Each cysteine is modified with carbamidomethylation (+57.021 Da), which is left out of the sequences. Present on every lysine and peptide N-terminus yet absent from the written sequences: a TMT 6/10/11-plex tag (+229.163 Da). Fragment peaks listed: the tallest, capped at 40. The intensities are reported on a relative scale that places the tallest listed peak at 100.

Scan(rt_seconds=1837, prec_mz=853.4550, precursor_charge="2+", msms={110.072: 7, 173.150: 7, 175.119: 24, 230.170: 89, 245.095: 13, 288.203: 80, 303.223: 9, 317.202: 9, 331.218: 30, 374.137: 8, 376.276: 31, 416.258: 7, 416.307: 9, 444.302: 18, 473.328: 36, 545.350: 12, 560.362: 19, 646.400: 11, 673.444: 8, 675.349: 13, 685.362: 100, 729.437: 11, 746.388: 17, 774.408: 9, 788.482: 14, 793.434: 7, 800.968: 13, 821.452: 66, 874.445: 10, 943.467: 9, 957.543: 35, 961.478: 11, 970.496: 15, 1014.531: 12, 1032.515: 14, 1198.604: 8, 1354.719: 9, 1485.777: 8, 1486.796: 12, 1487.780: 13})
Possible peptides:
1. TITTM(+15.99)IDGPQDLR, 99%
Mods: oxidation on M5; Formula: C69[13C]4H125N18[15N]O25S; Theoretical neutral mass: 1704.8919 Da; Precursor mass error: +2.1 ppm; Bonds covered: 8 of 12; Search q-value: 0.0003; Protein match: Tenascin-X (TNXB, P22105); Position in protein: 835-847; Neutral mass: 1704.895 Da; Residues the ladder does not order: I6-D7, G8-D11
Peak identities:
685.362 → y6
230.170 → whole tag
288.203 → y2
821.452 → precursor-CH4SO(2+)
957.543 → b7-CH4SO
331.218 → b1
175.119 → y1
444.302 → b2
545.350 → b3
729.437 → b5-CH4SO
646.400 → b4
303.223 → a1
416.307 → a2
1198.604 → y11-CH4SO
793.434 → b5

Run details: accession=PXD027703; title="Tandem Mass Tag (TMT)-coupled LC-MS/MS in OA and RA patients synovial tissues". Species of origin: Homo sapiens. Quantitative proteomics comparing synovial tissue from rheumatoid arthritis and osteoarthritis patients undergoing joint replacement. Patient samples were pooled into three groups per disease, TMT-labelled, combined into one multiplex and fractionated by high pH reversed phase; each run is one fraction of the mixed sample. Experimental condition: run type: fraction series; material: synovial tissue; mixed groups: rheumatoid arthritis pools and osteoarthritis pools; extract: high pH reversed-phase peptide fraction. Enzyme used for proteolysis: trypsin. Instrument: Q Exactive, HCD.